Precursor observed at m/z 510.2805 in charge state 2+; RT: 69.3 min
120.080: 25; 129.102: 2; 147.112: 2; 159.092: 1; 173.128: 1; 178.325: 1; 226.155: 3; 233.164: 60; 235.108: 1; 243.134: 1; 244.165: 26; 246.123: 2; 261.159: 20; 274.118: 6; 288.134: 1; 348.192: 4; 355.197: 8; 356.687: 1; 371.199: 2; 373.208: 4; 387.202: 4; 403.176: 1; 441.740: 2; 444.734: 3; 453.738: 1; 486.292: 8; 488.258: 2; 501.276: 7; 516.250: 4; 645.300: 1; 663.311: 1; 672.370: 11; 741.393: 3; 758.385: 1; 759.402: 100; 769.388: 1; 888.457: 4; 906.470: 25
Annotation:
147.112  y1
244.165  y2
373.208  y3
486.292  y4
672.370  y5
759.402  y6
906.470  y7
453.738  y7^2
261.159  b2
348.192  b3
129.102  y1-H2O
226.155  y2-H2O
355.197  y3-H2O
741.393  y6-H2O
371.199  y6-H2O^2
888.457  y7-H2O
444.734  y7-H2O^2
758.385  b6-H2O
233.164  a2
501.276  parent-H2O^2
235.108  int(FS)
243.134  int(IE)
246.123  int(SW-CO)
274.118  int(SW)
387.202  int(SWI)
120.080  Imm-F
159.092  Imm-W
Putative peptide: LFSWIEPK
Estimated probability: 99%
PTMs: none
Elemental formula: C51H74N10O12
Mass error: -2.3 ppm
Share of listed intensity explained: 95%
Cleavages seen: 7 of 7
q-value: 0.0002
Neutral mass: 1018.546 Da
Residues the ladder does not order: none

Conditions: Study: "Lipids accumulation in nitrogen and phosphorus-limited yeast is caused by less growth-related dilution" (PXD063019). Species in the dataset: Yarrowia lipolytica and Rhodotorula toruloides. The sample: strain: IFO0880; material: cells; method: label-free data-dependent acquisition, Orbitrap Fusion Lumos. Protein digestion was performed with trypsin. Fragmentation: HCD.